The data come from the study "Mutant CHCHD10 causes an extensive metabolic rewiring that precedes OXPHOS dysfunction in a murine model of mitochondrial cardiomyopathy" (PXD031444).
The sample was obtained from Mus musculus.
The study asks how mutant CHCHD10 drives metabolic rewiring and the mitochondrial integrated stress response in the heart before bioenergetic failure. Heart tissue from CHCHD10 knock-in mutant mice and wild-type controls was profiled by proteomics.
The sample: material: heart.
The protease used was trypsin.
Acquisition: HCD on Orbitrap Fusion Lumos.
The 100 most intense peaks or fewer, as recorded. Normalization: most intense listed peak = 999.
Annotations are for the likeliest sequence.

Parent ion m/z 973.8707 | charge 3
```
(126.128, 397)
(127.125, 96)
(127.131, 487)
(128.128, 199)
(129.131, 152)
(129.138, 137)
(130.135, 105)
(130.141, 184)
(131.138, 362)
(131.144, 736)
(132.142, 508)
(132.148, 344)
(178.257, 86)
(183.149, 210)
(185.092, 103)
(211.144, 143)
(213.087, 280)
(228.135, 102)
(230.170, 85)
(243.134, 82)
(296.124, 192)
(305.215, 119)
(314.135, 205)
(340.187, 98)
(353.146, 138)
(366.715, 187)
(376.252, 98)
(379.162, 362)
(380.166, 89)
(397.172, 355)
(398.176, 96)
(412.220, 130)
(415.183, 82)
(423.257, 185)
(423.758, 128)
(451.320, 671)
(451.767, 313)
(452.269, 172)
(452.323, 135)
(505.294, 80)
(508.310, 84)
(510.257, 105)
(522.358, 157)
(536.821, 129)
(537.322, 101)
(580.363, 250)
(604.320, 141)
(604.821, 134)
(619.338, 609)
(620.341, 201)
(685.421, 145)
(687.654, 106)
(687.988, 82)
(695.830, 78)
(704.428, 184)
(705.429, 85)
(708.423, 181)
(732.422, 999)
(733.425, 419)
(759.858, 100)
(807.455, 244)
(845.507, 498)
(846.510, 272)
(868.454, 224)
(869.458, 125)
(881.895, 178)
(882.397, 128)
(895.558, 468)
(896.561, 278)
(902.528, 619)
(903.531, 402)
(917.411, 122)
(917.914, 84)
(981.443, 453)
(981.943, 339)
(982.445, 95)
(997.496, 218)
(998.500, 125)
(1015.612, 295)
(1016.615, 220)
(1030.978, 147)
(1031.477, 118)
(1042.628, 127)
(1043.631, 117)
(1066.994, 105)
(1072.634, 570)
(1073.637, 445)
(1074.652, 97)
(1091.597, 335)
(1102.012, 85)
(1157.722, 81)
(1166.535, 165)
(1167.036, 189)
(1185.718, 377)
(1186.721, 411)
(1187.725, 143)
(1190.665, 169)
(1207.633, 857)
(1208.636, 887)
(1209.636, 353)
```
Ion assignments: [(126.128, "reporter ion"), (127.125, "reporter ion"), (127.131, "reporter ion"), (128.128, "reporter ion"), (129.131, "reporter ion"), (129.138, "reporter ion"), (130.135, "reporter ion"), (130.141, "reporter ion"), (131.138, "reporter ion"), (131.144, "reporter ion"), (132.142, "reporter ion"), (132.148, "reporter ion"), (183.149, "internal-LP-CO"), (185.092, "internal-PD-CO"), (211.144, "internal-LP"), (213.087, "internal-PD"), (228.135, "internal-NI"), (243.134, "internal-IE"), (296.124, "internal-PDT-H2O"), (305.215, "intact tag"), (314.135, "internal-PDT"), (340.187, "internal-PIE"), (376.252, "b1"), (415.183, "internal-PDTT"), (451.320, "y1"), (452.323, "y1 M+1"), (505.294, "b2"), (580.363, "y2"), (604.320, "y7^2"), (604.821, "y7^2 M+1"), (619.338, "b3"), (620.341, "b3 M+1"), (704.428, "a4"), (705.429, "a4 M+1"), (708.423, "y3"), (732.422, "b4"), (733.425, "b4 M+1"), (845.507, "b5"), (846.510, "b5 M+1"), (868.454, "y4"), (869.458, "y4 M+1"), (902.528, "b6"), (903.531, "b6 M+1"), (997.496, "y5"), (998.500, "y5 M+1"), (1015.612, "b7"), (1016.615, "b7 M+1"), (1072.634, "b8"), (1073.637, "b8 M+1"), (1157.722, "a9"), (1185.718, "b9"), (1186.721, "b9 M+1"), (1187.725, "b9 M+2"), (1207.633, "y7"), (1208.636, "y7 M+1"), (1209.636, "y7 M+2")]
Proposed peptide: (tmtpro)-AENIIGLGLPDTTIPIEC(cam)QEK(tmtpro) (0.99)
Precursor mass error: -0.6 ppm; Matched intensity: 69%; Bonds covered: 15 of 20; Taxon: Mus musculus; Precursor neutral mass: 2918.590 Da; Order not shown by the fragments: P10-I14, P15-I16